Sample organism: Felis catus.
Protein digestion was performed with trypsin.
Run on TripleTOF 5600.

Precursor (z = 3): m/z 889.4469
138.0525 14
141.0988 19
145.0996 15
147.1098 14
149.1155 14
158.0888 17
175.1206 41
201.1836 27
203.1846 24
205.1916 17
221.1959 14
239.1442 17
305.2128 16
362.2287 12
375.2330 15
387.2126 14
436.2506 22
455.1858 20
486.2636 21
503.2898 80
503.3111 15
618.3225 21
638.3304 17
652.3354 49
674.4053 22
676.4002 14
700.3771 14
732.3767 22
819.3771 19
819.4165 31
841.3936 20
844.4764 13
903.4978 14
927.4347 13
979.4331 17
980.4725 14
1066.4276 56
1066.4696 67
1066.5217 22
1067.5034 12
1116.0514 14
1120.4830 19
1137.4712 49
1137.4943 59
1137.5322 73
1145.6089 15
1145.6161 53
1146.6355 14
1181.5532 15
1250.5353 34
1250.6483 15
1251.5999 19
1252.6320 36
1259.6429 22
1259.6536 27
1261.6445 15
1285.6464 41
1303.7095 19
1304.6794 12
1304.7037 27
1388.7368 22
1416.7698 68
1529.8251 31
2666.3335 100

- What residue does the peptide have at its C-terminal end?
  Arginine, i.e. R.

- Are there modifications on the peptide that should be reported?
  Yes, modified as follows: an iTRAQ 8-plex tag on the N-terminus and carbamidomethylation on C14.

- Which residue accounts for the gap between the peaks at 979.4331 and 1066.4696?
  Observed difference: 87.0365. Matching residue: serine (S). Residue mass: 87.0320.

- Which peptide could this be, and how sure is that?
  (itraq8)-MVRPNQDGTLIASC(cam)SNDQTVR, probability 0.99

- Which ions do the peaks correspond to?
  y1+ (175.1206), y3+ (375.2330), y4+ (503.2898), y5+ (618.3225), y6+ (732.3767), y8+ (979.4331), y9+ (1066.4696), y10+ (1137.4943), y19++ (1066.5217), y20++ (1116.0514), b1+ (436.2506), b7+ (1145.6089), b9++ (652.3354), b10+ (1416.7698), b11+ (1529.8251), y4-NH3+ (486.2636), y10-NH3+ (1120.4830), b3-NH3+ (674.4053), b9-H2O+ (1285.6464), b10-NH3++ (700.3771), b18-H2O++ (1137.5322), parent+ (2666.3335), whole tag (305.2128)

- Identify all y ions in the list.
  y1, y3, y4, y5, y6, y8, y9, y10, y19 and y20.